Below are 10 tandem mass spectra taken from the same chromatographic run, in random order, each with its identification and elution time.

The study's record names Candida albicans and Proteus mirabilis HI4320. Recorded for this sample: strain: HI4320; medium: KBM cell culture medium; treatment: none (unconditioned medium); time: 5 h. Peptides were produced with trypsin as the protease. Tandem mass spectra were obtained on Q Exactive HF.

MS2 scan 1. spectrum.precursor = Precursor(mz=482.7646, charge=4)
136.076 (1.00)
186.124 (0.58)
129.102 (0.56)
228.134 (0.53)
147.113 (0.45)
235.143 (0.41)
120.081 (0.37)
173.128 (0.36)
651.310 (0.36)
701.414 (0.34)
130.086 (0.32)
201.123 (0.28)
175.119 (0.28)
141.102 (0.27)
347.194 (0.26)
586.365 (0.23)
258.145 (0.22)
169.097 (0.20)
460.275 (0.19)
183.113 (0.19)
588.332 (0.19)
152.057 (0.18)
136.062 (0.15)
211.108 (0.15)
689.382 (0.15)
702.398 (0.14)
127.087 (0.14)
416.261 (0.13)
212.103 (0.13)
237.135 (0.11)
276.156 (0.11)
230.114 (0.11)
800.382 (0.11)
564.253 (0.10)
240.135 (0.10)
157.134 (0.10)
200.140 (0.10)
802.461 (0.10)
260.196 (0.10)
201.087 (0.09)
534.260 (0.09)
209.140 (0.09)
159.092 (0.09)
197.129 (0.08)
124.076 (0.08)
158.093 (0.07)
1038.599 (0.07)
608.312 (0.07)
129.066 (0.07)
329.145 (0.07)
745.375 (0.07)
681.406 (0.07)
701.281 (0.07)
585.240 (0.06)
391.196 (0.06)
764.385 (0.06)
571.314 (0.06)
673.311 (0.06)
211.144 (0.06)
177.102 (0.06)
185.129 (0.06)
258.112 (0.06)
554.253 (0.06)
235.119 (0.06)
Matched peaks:
y1 147.113
y2 276.156
y3 347.194
y4 460.275
y5 588.332
y6 689.382
y7 802.461
y9 1038.599
b2 228.134
y1-H2O 129.102
y1-NH3 130.086
y2-H2O 258.145
y5-NH3 571.314
b2-NH3 211.108
a2 200.140
int(PNNTH) 564.253
Likeliest peptide: INVPNNTHHVLTQLAEK (0.99)
RT (min): 53.1

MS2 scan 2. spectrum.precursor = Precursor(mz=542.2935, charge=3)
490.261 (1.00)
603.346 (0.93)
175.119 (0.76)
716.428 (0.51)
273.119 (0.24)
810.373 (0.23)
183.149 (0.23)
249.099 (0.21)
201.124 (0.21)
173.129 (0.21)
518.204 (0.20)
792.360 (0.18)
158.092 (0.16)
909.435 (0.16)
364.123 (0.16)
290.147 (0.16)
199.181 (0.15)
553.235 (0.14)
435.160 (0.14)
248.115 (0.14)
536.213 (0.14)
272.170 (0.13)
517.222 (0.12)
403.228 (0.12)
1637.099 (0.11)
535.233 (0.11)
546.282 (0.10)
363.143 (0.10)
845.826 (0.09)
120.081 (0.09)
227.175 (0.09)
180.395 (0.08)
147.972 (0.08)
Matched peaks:
y1 175.119
y2 290.147
y3 403.228
y4 490.261
y5 603.346
y6 716.428
b5 553.235
b8 810.373
b9 909.435
y1-NH3 158.092
y2-NH3 273.119
b2-H2O 248.115
b2-NH3 249.099
b3-H2O 363.143
b3-NH3 364.123
b4-NH3 435.160
b5-NH3 536.213
b8-H2O 792.360
int(LS-CO) 173.129
int(LL-CO) 199.181
int(LS) 201.124
int(LL) 227.175
Likeliest peptide: QHDATLSGVLLSLDR (0.99)
RT (min): 113.7

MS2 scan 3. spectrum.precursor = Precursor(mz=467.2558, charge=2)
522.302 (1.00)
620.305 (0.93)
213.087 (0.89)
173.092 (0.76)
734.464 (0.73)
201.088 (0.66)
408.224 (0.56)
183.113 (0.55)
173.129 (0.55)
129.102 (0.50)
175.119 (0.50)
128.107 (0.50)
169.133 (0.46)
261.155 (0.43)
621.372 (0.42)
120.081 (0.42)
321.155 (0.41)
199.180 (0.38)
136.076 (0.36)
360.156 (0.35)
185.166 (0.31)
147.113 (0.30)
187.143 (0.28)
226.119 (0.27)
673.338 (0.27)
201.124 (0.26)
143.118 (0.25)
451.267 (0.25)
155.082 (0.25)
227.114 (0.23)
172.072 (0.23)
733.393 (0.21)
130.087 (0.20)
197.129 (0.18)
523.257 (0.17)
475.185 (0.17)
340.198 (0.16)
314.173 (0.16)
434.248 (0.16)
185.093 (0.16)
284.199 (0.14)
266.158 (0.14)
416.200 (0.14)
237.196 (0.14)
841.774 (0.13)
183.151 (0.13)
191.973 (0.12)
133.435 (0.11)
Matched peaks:
y1 147.113
y2 261.155
y3 408.224
y4 523.257
y5 620.305
y6 733.393
b2 201.124
y1-H2O 129.102
y1-NH3 130.087
b2-H2O 183.113
a2 173.129
int(PDF) 360.156
imm(F) 120.081
Likeliest peptide: VTLPDFNK (0.99)
Further peaks fit a co-eluting peptide: AELVALYR (2+, m/z 467.77): y1 175.119, b2 201.088, b3 314.173, y3 451.267, y4 522.302, y5 621.372
RT (min): 58.4

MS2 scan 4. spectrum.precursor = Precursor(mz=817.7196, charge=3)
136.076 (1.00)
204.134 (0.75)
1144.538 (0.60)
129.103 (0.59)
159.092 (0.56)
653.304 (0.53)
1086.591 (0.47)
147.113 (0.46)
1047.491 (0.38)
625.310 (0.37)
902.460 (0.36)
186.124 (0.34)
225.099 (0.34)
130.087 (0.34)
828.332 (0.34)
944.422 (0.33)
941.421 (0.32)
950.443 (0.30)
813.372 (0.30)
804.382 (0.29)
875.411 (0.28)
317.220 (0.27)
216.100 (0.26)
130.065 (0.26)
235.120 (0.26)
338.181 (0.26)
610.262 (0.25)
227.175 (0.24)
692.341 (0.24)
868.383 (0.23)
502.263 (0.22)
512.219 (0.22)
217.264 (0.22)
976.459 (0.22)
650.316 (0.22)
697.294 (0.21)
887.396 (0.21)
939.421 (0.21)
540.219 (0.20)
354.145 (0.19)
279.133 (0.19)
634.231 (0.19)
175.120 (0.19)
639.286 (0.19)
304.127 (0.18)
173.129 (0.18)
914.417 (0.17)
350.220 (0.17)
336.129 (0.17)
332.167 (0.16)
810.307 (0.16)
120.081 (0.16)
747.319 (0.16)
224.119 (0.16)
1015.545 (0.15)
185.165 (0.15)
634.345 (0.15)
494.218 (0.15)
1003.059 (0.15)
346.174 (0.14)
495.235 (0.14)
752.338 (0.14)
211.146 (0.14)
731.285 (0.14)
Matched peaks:
y1 147.113
y2 204.134
y3 317.220
y6 650.316
y7 813.372
y8 950.443
y9 1047.491
y10 1144.538
b4 540.219
b5 653.304
b7 887.396
b8 944.422
y1-H2O 129.103
y1-NH3 130.087
y2-H2O 186.124
a5 625.310
int(SHI) 338.181
int(PPHY) 495.235
int(PPHYD) 610.262
int(PPHYDS) 697.294
int(PHYDSM) 731.285
imm(Y) 136.076
imm(W) 159.092
Likeliest peptide: WESHIYAGYTVPPHYDSMIGK (0.99)
RT (min): 101.2

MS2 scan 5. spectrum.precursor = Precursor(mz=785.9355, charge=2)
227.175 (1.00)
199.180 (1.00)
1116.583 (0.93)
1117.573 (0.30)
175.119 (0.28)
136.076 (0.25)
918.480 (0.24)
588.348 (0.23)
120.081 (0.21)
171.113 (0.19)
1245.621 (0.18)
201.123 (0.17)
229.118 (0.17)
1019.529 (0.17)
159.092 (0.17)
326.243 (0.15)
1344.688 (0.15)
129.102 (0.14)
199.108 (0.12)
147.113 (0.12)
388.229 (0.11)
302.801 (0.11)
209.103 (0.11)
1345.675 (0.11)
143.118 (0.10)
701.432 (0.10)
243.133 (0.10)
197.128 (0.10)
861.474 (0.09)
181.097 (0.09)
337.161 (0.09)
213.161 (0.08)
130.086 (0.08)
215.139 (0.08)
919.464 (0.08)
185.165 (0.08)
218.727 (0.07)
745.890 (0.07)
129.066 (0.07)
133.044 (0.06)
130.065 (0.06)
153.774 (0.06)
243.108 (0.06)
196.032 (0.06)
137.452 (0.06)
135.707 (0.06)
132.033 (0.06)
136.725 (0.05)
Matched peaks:
y1 175.119
y4 388.229
y6 588.348
y7 701.432
y9 918.480
y10 1019.529
y11 1116.583
y12 1245.621
y13 1344.688
b2 227.175
b3 326.243
a2 199.180
int(PT-CO) 171.113
int(PT-H2O) 181.097
int(IV-CO) 185.165
int(PT) 199.108
int(LS) 201.123
int(IV) 213.161
int(VE) 229.118
imm(C(cam)) 133.044
Likeliest peptide: IIVEPTGC[Carbamidomethyl]LSLAAAR (0.99)
RT (min): 100.2

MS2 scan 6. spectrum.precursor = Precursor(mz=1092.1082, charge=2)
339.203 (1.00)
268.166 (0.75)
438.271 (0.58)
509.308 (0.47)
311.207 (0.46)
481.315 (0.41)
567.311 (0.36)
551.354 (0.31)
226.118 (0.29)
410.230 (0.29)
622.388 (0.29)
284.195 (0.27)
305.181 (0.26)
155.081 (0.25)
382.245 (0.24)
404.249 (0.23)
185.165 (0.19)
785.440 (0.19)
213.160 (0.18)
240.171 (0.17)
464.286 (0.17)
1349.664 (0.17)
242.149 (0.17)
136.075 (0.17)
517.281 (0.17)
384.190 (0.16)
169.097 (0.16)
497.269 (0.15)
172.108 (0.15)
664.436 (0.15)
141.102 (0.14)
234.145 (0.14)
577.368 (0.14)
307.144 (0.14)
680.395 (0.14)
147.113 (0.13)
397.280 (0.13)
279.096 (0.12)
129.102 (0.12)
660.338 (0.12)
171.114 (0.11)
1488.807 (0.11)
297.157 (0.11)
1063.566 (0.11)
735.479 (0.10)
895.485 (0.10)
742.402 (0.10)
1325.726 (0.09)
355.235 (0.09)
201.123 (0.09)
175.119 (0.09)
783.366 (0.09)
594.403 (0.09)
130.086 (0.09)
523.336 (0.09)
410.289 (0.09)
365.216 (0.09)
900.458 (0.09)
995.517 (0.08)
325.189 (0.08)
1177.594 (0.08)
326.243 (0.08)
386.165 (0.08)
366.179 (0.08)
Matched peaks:
y1 147.113
y2 234.145
y3 305.181
y4 404.249
y5 567.311
y6 680.395
y8 895.485
y10 1063.566
y13 1349.664
b2 169.097
b3 226.118
b4 339.203
b6 509.308
b7 622.388
b8 735.479
y1-H2O 129.102
y1-NH3 130.086
a2 141.102
a4 311.207
a6 481.315
int(GLA) 242.149
int(PGL) 268.166
int(LAV) 284.195
int(VIL) 326.243
int(PASQ) 384.190
int(VGDN) 386.165
int(LAVI) 397.280
int(PGLAV) 438.271
int(PASQI) 497.269
int(PGLAVI) 551.354
imm(Y) 136.075
Likeliest peptide: APGLAVILVGDNPASQIYVASK (0.98)
RT (min): 154.8

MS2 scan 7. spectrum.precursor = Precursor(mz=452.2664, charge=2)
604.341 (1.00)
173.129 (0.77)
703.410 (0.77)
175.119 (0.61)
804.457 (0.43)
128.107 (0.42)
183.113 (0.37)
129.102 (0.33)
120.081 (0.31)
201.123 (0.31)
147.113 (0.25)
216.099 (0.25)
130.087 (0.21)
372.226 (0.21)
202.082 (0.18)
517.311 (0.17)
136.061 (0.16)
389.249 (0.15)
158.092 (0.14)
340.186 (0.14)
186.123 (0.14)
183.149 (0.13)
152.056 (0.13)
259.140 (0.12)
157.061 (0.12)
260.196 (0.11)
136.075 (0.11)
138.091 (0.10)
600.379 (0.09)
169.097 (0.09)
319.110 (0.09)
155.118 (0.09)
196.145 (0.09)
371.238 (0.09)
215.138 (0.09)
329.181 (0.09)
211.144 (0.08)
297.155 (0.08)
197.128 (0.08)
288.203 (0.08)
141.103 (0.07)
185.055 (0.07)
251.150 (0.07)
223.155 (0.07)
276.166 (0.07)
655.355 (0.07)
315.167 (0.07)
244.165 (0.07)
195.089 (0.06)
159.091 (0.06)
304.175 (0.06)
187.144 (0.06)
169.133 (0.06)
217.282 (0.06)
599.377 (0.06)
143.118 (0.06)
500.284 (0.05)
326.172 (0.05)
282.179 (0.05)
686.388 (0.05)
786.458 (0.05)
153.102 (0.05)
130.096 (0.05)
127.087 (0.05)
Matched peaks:
y1 175.119
y2 276.166
y3 389.249
y4 517.311
y5 604.341
y6 703.410
y7 804.457
b2 201.123
y1-NH3 158.092
y2-NH3 259.140
y3-H2O 371.238
y3-NH3 372.226
y4-NH3 500.284
y6-NH3 686.388
b2-H2O 183.113
b3-H2O 282.179
a2 173.129
int(LT-CO) 187.144
int(LT-H2O) 197.128
int(LT) 215.138
int(SQ) 216.099
int(VSQ-H2O) 297.155
int(VSQ) 315.167
int(SQL) 329.181
Likeliest peptide: VTVSQLTR (0.99)
RT (min): 32.1

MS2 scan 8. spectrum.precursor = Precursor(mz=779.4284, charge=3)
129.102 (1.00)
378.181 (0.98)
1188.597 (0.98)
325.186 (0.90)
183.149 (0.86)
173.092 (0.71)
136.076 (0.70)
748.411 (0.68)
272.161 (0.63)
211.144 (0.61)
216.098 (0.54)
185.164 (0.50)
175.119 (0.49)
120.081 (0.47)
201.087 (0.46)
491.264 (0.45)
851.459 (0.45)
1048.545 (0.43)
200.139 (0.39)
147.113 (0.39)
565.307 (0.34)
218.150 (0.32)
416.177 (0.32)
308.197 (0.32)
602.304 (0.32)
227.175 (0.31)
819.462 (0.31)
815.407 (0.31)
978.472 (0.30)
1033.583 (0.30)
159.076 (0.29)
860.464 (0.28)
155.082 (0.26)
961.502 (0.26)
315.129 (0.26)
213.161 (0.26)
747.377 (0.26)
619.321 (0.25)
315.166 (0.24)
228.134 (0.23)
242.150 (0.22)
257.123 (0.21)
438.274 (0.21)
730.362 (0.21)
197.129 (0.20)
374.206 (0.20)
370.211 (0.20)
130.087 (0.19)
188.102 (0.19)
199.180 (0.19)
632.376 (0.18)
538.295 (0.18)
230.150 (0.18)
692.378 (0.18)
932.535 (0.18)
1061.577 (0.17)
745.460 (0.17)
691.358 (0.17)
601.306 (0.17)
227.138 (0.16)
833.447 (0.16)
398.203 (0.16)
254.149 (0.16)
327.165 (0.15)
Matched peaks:
y1 147.113
y2 218.150
y3 378.181
y4 491.264
y5 619.321
y6 747.377
y7 860.464
y9 1048.545
b2 201.087
b3 315.129
b4 416.177
b8 851.459
y1-H2O 129.102
y1-NH3 130.087
y2-H2O 200.139
b8-H2O 833.447
a2 173.092
int(PPL) 308.197
int(NLS) 315.166
int(PLN) 325.186
int(LQQ) 370.211
int(LPLN) 438.274
int(PPLPLN) 632.376
Likeliest peptide: AENTKPPLPLNLSTLQQIC[Carbamidomethyl]AK (0.99)
RT (min): 137.2

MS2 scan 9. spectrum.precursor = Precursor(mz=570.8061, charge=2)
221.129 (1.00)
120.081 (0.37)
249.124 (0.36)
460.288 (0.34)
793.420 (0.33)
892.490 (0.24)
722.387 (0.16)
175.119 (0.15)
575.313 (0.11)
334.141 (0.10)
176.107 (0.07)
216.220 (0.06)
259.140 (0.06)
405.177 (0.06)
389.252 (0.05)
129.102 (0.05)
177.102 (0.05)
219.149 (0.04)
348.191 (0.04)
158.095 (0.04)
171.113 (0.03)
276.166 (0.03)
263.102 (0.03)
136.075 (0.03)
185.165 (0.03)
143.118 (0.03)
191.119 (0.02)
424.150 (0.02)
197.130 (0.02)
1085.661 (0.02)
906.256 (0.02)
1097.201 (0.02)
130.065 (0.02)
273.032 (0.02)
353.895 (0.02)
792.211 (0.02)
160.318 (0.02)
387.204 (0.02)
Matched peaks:
y1 175.119
y2 276.166
y3 389.252
y4 460.288
y5 575.313
y6 722.387
y7 793.420
y8 892.490
b2 249.124
b3 348.191
y1-NH3 158.095
y2-NH3 259.140
a2 221.129
int(VA-CO) 143.118
int(VA) 171.113
int(FD) 263.102
int(AFD) 334.141
int(AFDA) 405.177
imm(F) 120.081
Likeliest peptide: TFVAFDAITR (0.99)
RT (min): 93.8

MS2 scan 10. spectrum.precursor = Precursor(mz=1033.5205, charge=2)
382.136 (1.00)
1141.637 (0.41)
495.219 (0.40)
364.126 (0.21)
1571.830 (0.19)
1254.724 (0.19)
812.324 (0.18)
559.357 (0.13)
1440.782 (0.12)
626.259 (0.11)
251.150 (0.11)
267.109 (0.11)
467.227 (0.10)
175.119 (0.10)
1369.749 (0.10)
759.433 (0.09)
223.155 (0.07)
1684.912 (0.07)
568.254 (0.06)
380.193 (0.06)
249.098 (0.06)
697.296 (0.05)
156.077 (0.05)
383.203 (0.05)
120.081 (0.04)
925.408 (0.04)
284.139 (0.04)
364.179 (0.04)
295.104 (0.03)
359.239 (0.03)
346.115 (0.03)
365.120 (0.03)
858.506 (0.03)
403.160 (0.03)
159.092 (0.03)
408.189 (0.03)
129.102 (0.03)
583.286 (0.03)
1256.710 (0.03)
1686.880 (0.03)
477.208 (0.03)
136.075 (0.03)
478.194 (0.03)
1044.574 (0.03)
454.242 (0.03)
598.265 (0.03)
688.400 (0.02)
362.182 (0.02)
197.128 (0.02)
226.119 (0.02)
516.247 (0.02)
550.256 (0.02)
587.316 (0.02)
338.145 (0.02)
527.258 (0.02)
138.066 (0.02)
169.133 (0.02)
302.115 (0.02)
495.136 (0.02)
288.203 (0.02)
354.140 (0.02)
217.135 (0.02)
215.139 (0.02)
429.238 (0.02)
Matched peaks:
y1 175.119
y2 288.203
y3 359.239
y5 559.357
y6 688.400
y7 759.433
y8 858.506
y9 1044.574
y10 1141.637
y11 1254.724
y12 1369.749
y13 1440.782
y14 1571.830
y15 1684.912
b3 382.136
b4 495.219
b5 626.259
b6 697.296
b7 812.324
b8 925.408
b3-H2O 364.126
b4-H2O 477.208
a3 354.140
a4 467.227
a5 598.265
int(HL-CO) 223.155
int(EH-H2O) 249.098
int(HL) 251.150
int(EH) 267.109
int(PW) 284.139
int(EHL-H2O) 362.182
int(EHL) 380.193
int(PWVA) 454.242
int(PWVAE) 583.286
imm(W) 159.092
Likeliest peptide: DEHLMADLPWVAESIALR (0.99)
RT (min): 164.3